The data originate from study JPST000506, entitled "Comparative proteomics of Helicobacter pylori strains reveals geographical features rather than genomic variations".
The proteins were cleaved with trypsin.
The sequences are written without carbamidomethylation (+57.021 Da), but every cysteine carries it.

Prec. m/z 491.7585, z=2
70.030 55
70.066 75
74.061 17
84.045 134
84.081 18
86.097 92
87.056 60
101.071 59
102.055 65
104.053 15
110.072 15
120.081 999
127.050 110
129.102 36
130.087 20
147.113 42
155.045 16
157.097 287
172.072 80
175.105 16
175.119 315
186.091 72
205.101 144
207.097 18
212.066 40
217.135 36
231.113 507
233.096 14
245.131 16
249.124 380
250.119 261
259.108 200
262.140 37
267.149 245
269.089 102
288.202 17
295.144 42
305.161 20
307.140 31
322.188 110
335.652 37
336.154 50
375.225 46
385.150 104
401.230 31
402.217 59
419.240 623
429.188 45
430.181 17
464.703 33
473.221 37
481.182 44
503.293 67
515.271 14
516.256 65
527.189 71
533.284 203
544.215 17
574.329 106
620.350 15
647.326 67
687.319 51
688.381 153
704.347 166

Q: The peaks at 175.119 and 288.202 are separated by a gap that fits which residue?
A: The gap amounts to 113.083; the matching residue is leucine or isoleucine (L/I) at residue mass 113.084.

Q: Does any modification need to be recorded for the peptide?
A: No modifications to list.

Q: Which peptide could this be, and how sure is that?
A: FFNASQIR (confidence 99%)

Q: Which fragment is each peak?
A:
mz,ion
120.08,Imm-F
175.12,y1
267.15,a2
688.38,y6
84.05,Imm-Q-17
574.33,y5
86.10,Imm-L/I
503.29,y4
87.06,Imm-N
101.07,Imm-Q
295.14,b2
288.20,y2
Another precursor seems to contribute: EFGNNPFR, 2+, precursor 490.73. Ions: y2 322.19, y3 419.24, y4 533.28, y5 647.33, y6 704.35